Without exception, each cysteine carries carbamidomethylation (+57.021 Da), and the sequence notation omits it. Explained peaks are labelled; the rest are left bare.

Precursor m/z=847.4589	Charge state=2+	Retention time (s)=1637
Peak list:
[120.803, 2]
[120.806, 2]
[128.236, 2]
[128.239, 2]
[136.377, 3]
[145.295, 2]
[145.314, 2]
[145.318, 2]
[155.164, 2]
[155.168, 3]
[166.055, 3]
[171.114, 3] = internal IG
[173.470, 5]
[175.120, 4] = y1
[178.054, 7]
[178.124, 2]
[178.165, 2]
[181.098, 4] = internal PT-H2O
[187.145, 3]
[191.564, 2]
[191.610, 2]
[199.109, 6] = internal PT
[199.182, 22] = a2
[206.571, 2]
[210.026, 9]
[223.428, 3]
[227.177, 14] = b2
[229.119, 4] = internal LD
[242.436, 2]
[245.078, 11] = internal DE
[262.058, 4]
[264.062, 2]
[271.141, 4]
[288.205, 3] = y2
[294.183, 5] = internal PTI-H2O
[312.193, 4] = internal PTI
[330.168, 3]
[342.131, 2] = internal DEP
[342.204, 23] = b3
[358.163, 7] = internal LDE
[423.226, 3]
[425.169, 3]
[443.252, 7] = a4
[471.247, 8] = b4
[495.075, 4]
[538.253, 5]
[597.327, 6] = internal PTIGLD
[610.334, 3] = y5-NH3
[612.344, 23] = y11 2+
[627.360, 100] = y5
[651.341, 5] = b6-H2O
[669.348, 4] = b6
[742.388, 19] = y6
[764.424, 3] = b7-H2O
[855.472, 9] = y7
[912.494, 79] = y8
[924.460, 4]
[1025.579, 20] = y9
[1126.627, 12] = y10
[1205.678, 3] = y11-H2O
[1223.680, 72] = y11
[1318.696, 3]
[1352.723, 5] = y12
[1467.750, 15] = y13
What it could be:
  ILDEPTIGLDPNQIR (prob. 0.99)
Modified residues: none
Mass error: -0.8 ppm
Bonds covered: 11 of 14
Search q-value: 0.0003
Protein's organism: Kuenenia stuttgartiensis
Neutral mass: 1692.903 Da
Specificity: one end was not made by the enzyme
Stretches of unproven order: P11-Q13

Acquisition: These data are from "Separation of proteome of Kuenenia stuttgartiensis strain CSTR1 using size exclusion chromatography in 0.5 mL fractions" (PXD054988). Source species: Candidatus Kuenenia stuttgartensis. Sample details: run type: fraction series; strain: CSTR1; material: cell extract; extract: size exclusion fraction F3 (0.5 mL); fraction: F3. Digestion: trypsin. Data were collected with HCD fragmentation on Orbitrap Fusion.